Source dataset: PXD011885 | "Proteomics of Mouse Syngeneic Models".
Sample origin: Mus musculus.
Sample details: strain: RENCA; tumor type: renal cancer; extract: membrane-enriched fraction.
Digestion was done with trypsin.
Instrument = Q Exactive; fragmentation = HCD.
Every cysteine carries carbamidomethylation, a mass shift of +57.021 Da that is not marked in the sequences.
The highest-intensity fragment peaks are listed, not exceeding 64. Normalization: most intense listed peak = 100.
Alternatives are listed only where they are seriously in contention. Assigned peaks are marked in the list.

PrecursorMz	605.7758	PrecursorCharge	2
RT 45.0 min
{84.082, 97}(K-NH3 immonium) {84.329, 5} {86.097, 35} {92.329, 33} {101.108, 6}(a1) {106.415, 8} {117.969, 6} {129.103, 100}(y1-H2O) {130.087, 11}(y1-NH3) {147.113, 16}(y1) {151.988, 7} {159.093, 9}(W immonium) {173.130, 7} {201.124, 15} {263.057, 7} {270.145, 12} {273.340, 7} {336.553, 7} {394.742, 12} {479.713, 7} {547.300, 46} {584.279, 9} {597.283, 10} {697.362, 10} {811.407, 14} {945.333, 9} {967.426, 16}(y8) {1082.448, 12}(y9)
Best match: KDSEAESWMK
ID confidence: high
Chemical formula: C51H79N13O19S | Calculated monoisotopic mass: 1209.5336 Da | Explained intensity: 50% | Cleavages seen: 3 of 9 | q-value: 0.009 | Protein match: Protein O-mannosyl-transferase TMTC3 (Tmtc3, Q8BRH0) | Measured neutral mass: 1209.537 Da | Order taken from the database: S3-M9